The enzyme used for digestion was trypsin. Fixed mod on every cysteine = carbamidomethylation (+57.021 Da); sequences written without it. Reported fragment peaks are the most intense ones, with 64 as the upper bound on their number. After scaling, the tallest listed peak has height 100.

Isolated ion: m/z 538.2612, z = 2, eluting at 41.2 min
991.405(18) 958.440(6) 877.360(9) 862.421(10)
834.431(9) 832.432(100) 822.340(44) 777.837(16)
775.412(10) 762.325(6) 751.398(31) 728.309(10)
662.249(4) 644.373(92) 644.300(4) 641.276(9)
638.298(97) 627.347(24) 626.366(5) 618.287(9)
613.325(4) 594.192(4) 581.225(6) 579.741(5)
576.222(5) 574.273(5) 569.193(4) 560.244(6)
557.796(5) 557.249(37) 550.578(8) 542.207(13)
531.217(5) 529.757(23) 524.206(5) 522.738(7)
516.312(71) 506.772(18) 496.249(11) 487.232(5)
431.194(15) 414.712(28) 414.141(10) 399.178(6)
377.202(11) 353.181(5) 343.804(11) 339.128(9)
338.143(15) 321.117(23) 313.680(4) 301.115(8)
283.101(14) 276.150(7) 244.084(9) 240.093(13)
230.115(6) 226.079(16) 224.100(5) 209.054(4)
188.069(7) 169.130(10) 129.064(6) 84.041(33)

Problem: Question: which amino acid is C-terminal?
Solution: It is arginine (R).

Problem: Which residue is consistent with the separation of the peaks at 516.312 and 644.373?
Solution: Observed 128.061, residue mass 128.059, matched to glutamine (Q).

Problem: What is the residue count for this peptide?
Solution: It has 9 residues.

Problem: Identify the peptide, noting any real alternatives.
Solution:
1. ENGMQVIER (99%)

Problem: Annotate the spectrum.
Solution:
516.312: y4
644.373: y5
775.412: y6
832.432: y7
301.115: b3
626.366: y5-H2O
627.347: y5-NH3
313.680: y5-H2O^2
226.079: b2-H2O
283.101: b3-H2O
414.141: b4-H2O
542.207: b5-H2O
641.276: b6-H2O

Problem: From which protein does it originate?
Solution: Branched-chain-amino-acid aminotransferase (ilvE, A0A1R4A9J4), residues 227 to 235.

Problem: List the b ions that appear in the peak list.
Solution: b3.

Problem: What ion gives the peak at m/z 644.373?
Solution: The ion y5 gives the peak at m/z 644.373; it corresponds to the last 5 residues (QVIER), charge 1+.

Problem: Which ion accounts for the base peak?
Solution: The ion y7 gives the peak at m/z 832.432; it corresponds to the last 7 residues (GMQVIER), charge 1+.